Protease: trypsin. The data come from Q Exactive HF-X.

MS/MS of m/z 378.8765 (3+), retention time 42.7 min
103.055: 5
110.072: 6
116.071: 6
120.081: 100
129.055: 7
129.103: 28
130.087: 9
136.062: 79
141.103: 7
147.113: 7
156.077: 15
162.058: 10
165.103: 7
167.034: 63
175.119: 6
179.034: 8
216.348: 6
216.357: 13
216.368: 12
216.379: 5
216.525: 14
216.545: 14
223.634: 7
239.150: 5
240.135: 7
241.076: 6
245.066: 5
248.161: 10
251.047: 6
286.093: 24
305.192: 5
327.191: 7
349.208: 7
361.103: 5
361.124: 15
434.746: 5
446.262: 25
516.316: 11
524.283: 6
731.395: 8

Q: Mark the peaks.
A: 116.071 [y2-17^2], 120.081 [imm(F)], 129.103 [y1-18], 130.087 [y1-17], 147.113 [y1], 223.634 [y4^2], 248.161 [y2], 349.208 [y3], 446.262 [y4], 731.395 [y7]

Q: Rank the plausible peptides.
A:
1. FQKLGDPTTK | 0.99

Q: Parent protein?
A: Photosystem II CP47 reaction center protein (psbB, P56777), residues 495 to 504.

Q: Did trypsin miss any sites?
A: It contains 1, located after K3.